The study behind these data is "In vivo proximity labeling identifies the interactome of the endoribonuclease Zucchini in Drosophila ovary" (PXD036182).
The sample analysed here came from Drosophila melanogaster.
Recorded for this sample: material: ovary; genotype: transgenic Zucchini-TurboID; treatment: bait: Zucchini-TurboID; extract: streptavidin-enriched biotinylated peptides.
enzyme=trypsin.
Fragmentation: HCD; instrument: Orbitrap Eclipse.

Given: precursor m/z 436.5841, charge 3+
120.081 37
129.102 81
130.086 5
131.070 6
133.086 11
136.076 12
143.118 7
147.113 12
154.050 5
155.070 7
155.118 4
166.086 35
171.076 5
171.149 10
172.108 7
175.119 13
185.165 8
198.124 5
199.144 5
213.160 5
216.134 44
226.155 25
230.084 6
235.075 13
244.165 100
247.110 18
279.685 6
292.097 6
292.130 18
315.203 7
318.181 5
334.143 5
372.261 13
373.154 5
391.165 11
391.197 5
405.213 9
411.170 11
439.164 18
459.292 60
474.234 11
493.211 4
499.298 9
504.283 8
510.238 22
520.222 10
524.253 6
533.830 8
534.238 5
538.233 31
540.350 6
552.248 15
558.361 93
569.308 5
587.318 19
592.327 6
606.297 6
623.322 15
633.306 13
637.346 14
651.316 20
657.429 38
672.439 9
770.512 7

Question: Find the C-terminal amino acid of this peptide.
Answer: K, lysine.

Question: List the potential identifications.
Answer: VM[Oxidation]SGFLVVSKPK
Estimated confidence: near certain

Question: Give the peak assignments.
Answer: 147.113 [y_1], 244.165 [y_2], 372.261 [y_3], 459.292 [y_4], 558.361 [y_5], 279.685 [y_5++], 657.429 [y_6], 770.512 [y_7], 247.110 [b_2], 334.143 [b_3], 391.165 [b_4], 538.233 [b_5], 651.316 [b_6], 129.102 [y_1-H2O], 130.086 [y_1-NH3], 226.155 [y_2-H2O], 540.350 [y_5-H2O], 373.154 [b_4-H2O], 474.234 [b_5-CH4SO], 520.222 [b_5-H2O], 587.318 [b_6-CH4SO], 633.306 [b_6-H2O], 510.238 [a_5], 623.322 [a_6], 171.149 [internal-VV-CO], 185.165 [internal-LV-CO], 198.124 [internal-SK-H2O], 199.144 [internal-VV], 213.160 [internal-LV], 216.134 [internal-SK], 235.075 [internal-M[Oxidation]S], 292.097 [internal-M[Oxidation]SG], 292.130 [internal-SGF], 315.203 [internal-VSK], 318.181 [internal-GFL], 405.213 [internal-SGFL], 439.164 [internal-M[Oxidation]SGF], 120.081 [immonium F]

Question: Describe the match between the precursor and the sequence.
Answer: The calculated m/z equals 436.5846; accordingly, the error equals -1.1 ppm.

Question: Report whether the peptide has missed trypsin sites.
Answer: Zero missed sites.

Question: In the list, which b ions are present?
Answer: b2, b3, b4, b5 and b6.

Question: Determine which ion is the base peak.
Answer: m/z 244.165 is due to y_2, that is, the last 2 residues (PK), charge 1+.